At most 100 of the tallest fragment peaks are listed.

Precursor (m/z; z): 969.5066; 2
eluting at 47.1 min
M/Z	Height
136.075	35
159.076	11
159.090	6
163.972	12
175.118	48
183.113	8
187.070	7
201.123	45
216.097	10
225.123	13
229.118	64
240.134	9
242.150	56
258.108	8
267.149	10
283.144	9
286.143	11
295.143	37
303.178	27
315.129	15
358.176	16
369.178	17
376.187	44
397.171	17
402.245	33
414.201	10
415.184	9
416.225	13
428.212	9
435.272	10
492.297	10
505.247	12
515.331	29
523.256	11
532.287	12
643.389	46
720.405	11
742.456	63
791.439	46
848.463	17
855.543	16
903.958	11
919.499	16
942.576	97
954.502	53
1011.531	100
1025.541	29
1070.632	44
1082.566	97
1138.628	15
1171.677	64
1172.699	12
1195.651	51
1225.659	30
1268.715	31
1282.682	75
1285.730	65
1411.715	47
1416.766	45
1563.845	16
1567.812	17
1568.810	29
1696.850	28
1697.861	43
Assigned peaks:
136.08  immonium Y
175.12  y1
225.12  b2-NH3
242.15  b2
315.13  int. QEG
414.20  int. QEGV
415.18  int. EGVE
428.21  b4
435.27  y3
720.41  y5
791.44  y6
903.96  y16-H2O++
954.50  y7
1011.53  y8
1082.57  y9
1195.65  y10
1282.68  y11
1411.72  y12
1567.81  y14
1568.81  y14 isotope
1696.85  y15
1697.86  y15 isotope
Potential peptides:
1. IQEGVESLAGYAD(cam)IFLR [likely]
Measured neutral mass: 1936.999 Da

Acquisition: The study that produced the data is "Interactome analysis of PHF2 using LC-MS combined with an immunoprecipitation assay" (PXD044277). The sample under study is from Homo sapiens. Conditions of this sample: strain: HepG2; material: cells; genotype: overexpression of Flag/SBP-tagged PHF2; extract: streptavidin affinity pull-down; treatment: bait: Flag/SBP-PHF2. Digest: trypsin. These are HCD spectra acquired on Q Exactive.